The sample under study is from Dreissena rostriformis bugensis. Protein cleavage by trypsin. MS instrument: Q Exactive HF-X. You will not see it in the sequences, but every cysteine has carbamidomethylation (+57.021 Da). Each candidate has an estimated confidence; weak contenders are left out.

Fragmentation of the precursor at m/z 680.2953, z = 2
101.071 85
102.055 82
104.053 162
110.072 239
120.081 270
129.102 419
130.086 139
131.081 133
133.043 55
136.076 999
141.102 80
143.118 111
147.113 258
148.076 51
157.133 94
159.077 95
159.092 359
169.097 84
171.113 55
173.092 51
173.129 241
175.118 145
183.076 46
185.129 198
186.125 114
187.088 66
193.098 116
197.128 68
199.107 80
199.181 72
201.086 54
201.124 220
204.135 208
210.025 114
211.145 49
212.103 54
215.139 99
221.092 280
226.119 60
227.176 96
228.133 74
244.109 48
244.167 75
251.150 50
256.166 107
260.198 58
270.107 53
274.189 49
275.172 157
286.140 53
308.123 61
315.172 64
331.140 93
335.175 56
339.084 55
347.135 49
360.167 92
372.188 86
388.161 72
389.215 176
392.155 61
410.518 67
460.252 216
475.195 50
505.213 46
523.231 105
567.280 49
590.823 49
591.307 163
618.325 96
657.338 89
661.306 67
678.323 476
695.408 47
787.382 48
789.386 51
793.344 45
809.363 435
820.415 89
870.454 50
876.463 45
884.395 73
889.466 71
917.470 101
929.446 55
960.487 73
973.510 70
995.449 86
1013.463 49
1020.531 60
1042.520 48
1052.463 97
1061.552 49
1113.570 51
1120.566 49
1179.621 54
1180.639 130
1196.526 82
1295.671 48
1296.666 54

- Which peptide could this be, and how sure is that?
  1. YGSGWMSMANAGK (high)

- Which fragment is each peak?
  Imm-M: 104.05
y1-H2O: 129.10
y1-NH3: 130.09
Imm-Y: 136.08
y1: 147.11
Imm-W: 159.09
y2-H2O: 186.13
a2: 193.10
y2: 204.14
b2: 221.09
y3: 275.17
b3: 308.12
internal-SGW: 331.14
b4-H2O: 347.14
y4-NH3: 372.19
internal-GSGW: 388.16
y4: 389.22
y5: 460.25
y7-NH3: 661.31
y7: 678.32
y8: 809.36
y9: 995.45
y10: 1052.46
y12: 1196.53

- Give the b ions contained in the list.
  b2 and b3.